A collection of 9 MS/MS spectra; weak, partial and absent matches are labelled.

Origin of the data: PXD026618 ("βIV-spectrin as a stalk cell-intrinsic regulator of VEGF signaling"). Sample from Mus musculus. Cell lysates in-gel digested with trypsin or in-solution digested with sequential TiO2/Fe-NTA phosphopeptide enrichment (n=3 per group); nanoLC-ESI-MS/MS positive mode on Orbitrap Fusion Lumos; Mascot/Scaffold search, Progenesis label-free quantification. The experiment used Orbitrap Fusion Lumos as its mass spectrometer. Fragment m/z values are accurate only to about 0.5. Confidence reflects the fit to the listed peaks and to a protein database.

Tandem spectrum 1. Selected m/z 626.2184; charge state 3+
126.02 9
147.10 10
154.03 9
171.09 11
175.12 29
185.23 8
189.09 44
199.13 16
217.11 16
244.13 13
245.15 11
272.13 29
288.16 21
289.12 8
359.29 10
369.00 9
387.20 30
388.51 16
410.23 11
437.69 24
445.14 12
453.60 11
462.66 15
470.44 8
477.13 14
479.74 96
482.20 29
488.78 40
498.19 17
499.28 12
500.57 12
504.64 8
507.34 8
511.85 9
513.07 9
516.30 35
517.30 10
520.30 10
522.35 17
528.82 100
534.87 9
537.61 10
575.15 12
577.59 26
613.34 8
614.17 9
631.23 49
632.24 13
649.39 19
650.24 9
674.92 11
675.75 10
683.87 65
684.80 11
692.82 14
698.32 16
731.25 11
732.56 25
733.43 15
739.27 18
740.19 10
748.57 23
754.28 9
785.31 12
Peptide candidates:
  SES[Phospho]ARGS[Phospho]DS[Phospho]EDEVLR: 0.65
  S[Phospho]ESARGS[Phospho]DS[Phospho]EDEVLR: 0.25
Protein's organism: Mus musculus | Measured neutral mass: 1875.633 Da
Fragment assignments, taking the likeliest candidate:
631.23  y5
189.09  a2
516.30  y4
387.20  y3
175.12  y1
288.16  y2
217.11  b2
517.30  y4 iso1
613.34  y5-H2O

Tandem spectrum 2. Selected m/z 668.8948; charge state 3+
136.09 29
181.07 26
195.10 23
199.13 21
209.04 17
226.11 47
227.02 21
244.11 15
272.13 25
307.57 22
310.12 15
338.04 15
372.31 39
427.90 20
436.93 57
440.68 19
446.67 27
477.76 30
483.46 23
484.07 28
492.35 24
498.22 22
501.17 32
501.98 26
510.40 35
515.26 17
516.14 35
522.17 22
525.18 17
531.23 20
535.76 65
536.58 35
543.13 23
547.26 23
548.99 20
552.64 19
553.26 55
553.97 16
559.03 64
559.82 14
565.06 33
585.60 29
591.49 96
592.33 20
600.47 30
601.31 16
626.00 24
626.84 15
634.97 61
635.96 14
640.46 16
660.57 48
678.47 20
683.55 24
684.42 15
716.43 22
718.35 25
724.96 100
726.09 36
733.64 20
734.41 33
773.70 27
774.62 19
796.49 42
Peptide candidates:
  ENES[Phospho]S[Phospho]ES[Phospho]EEEVSRPR at M+1: 0.99
Modified residues: phosphorylation on S4, phosphorylation on S5 and phosphorylation on S7 | Elemental formula: C68H113N22O42P3 | Protein's organism: Mus musculus | Measured neutral mass: 2003.663 Da (M+1 peak) | Residues the ladder does not order: E1-N2, E3-S7, E10-V11, S12-R13, P14-R15
Fragment assignments:
436.93  y7++
226.11  b2-H2O
372.31  y6++
501.17  y8++
600.47  y10-H3PO4++
272.13  y2
522.17  b4-H2O
515.26  y4
244.11  b2

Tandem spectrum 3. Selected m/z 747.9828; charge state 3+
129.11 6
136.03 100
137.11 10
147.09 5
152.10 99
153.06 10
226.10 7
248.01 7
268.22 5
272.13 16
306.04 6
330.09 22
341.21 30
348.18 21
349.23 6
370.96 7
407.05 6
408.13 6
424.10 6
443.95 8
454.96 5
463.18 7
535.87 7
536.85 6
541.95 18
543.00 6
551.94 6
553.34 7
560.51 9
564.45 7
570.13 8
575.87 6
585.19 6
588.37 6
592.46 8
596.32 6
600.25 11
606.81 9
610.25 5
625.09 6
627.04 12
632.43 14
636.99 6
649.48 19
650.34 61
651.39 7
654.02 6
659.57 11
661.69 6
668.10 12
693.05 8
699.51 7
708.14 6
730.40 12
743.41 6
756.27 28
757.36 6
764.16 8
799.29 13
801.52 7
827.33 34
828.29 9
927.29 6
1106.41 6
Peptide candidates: no reliable match
Measured neutral mass: 2240.927 Da

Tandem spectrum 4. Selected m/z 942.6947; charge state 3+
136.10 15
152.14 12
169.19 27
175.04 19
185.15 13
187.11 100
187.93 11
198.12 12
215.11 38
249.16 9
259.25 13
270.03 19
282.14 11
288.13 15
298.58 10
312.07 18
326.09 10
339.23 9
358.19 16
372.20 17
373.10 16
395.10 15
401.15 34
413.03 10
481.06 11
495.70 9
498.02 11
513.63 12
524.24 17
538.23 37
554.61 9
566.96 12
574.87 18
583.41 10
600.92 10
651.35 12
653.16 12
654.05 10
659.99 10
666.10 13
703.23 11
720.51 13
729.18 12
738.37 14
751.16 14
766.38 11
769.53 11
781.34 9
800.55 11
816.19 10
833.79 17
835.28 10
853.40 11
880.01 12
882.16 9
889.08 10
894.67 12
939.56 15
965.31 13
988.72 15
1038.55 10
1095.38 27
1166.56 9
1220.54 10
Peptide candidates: unknown
Measured neutral mass: 2825.062 Da

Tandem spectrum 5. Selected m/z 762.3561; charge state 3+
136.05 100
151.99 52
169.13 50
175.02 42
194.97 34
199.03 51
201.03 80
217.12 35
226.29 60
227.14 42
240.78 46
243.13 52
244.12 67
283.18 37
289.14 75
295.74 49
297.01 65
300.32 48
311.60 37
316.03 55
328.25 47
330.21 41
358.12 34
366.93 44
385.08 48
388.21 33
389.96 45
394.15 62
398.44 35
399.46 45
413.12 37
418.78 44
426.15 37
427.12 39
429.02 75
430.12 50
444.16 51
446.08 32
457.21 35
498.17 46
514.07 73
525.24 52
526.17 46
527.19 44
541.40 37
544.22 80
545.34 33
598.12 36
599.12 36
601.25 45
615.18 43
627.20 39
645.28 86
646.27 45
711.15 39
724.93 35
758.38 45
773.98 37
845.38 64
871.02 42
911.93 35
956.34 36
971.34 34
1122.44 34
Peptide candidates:
  ENVSLLAEDLEESLTSS[Phospho]VGGR: 0.75
  ENVSLLAEDLEESLTS[Phospho]SVGGR: 0.20
Protein's organism: Mus musculus | Measured neutral mass: 2284.046 Da
Fragment assignments, taking the likeliest candidate:
645.28  y7-H3PO4
289.14  y3
244.12  b2
758.38  y8-H3PO4
646.27  y7-H3PO4 iso1
601.25  y11++
175.02  y1
457.21  y5-H3PO4
971.34  b9
388.21  y4

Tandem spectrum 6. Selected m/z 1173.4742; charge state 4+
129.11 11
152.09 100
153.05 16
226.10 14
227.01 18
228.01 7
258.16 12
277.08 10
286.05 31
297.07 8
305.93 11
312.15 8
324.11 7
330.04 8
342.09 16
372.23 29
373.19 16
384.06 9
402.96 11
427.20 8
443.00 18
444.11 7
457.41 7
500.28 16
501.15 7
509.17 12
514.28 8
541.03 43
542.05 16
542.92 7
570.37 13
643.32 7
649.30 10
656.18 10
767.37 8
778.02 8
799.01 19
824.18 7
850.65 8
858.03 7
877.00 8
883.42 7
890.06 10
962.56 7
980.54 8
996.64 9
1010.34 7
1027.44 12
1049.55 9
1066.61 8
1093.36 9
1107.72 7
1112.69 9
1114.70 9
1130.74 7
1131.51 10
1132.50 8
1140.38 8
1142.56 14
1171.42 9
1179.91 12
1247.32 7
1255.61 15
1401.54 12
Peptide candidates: unknown
Measured neutral mass: 4689.868 Da

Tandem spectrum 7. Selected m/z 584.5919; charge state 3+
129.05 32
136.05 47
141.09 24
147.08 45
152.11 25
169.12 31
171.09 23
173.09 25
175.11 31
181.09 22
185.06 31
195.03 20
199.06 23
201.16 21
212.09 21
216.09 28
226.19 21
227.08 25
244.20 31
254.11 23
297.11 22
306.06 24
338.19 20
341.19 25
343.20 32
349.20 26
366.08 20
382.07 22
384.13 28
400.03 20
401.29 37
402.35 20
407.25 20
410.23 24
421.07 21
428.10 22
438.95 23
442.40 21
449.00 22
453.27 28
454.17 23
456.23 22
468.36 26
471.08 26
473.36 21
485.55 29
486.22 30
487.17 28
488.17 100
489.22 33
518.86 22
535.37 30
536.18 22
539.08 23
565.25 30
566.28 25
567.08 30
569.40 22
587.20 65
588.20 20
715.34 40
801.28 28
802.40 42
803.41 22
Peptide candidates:
  KTS[Phospho]SVSS[Phospho]ISQVSPER: 0.20
  KT[Phospho]SSVSS[Phospho]ISQVSPER: 0.20
  KTS[Phospho]SVS[Phospho]SISQVSPER: 0.10
  KT[Phospho]SSVS[Phospho]SISQVSPER: 0.10
Measured neutral mass: 1750.754 Da
Fragment assignments, taking the likeliest candidate:
488.17  y4
587.20  y5
802.40  y7
715.34  y6
401.29  y3
489.22  y4 iso1
175.11  y1
565.25  b5-H2O
384.13  y3-NH3
410.23  b7-H2O++
199.06  b3++
803.41  y7 iso1
212.09  b2-H2O
588.20  y5 iso1

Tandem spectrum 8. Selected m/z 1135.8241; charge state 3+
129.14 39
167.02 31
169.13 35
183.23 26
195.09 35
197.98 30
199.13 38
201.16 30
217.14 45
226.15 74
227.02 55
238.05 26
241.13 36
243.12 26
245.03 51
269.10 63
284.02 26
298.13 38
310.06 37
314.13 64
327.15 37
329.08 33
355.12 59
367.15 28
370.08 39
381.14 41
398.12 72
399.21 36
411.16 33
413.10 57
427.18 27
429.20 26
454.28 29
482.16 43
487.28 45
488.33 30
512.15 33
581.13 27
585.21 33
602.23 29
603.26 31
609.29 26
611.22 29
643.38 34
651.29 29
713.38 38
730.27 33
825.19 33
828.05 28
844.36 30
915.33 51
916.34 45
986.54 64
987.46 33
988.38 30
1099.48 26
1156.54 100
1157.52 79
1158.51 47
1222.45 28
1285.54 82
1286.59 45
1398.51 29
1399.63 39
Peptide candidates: none found
Measured neutral mass: 3404.450 Da

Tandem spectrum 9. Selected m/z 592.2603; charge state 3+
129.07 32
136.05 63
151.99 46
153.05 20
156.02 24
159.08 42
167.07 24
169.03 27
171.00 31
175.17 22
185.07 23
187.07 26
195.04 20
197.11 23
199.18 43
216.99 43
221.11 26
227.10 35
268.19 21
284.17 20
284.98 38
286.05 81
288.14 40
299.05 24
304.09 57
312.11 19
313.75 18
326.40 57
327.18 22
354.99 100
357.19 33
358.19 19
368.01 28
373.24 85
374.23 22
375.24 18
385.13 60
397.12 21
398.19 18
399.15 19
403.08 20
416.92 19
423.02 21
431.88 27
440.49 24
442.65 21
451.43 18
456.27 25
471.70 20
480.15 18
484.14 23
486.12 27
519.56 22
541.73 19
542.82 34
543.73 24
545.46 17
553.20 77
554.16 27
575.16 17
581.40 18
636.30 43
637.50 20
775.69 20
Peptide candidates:
  TDSVIIADQT[Phospho]PT[Phospho]PTR: 0.95
  TDSVIIADQT[Phospho]PTPT[Phospho]R: 0.05
Modified residues: phosphorylation on T10 and phosphorylation on T12 | Elemental formula: C68H117N19O32P2 | Mass error: +0.2 ppm | Protein's organism: Mus musculus | Measured neutral mass: 1773.759 Da | Residues the ladder does not order: T1-D2, I5-T12, P13-T14
Fragment assignments, taking the likeliest candidate:
373.24  y3
286.05  b3-H2O
553.20  y5-H3PO4
385.13  b4-H2O
304.09  b3
216.99  b2
431.88  y7-H3PO4++
456.27  y4-H3PO4
175.17  y1
374.23  y3 iso1
403.08  b4
581.40  y10-H3PO4++